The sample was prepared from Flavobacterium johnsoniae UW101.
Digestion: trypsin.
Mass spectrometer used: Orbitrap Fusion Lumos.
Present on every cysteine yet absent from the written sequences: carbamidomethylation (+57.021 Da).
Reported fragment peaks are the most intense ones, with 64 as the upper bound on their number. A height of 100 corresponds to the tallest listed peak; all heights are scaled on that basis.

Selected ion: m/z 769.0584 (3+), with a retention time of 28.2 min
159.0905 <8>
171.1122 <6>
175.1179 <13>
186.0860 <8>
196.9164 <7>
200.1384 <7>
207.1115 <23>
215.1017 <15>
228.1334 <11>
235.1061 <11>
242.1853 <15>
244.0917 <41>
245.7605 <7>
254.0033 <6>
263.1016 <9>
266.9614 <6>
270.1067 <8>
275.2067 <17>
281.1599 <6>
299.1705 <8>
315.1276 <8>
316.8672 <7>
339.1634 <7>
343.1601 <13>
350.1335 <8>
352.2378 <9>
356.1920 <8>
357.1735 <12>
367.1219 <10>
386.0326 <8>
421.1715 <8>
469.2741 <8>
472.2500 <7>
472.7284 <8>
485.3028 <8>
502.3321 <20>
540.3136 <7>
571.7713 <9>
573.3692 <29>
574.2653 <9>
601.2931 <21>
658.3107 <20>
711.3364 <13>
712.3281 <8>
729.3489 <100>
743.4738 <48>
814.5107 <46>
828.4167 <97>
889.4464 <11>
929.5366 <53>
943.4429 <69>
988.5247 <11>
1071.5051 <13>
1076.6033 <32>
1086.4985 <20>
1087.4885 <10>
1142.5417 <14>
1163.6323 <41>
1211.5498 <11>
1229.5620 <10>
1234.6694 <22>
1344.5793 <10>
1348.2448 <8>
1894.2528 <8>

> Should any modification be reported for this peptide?
No reportable modification.

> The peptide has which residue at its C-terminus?
That is lysine (K).

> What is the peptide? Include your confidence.
KGTNAEGAVDQASFDAGIANIKK, 99%

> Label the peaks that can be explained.
275.2067 y2, 502.3321 y4, 573.3692 y5, 743.4738 y7, 814.5107 y8, 929.5366 y9, 1076.6033 y10, 1163.6323 y11, 1234.6694 y12, 472.2500 b5, 601.2931 b6, 658.3107 b7, 729.3489 b8, 828.4167 b9, 943.4429 b10, 1071.5051 b11, 1142.5417 b12, 571.7713 b12(2+), 1229.5620 b13, 485.3028 y4-NH3, 711.3364 b8-H2O, 712.3281 b8-NH3, 1211.5498 b13-H2O, 171.1122 internal AV, 186.0860 internal NA, 200.1384 internal NI-CO, 207.1115 internal SF-CO, 215.1017 internal VD, 228.1334 internal NI, 235.1061 internal SF, 242.1853 internal IK, 244.0917 internal DQ, 263.1016 internal FD, 299.1705 internal IAN, 315.1276 internal NAE, 343.1601 internal VDQ, 350.1335 internal SFD, 356.1920 internal GIAN, 357.1735 internal EGAV, 421.1715 internal ASFD

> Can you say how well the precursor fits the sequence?
Theoretical m/z = 769.0643, thus error = -7.6 ppm.

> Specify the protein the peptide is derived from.
TPR repeat-containing protein (Fjoh_0488, A5FMN9), residues 352 to 374.

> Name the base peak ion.
The m/z 729.3489 peak is b8, meaning the first 8 residues (KGTNAEGA), charge 1+.

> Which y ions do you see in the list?
y2, y4, y5, y7, y8, y9, y10, y11 and y12.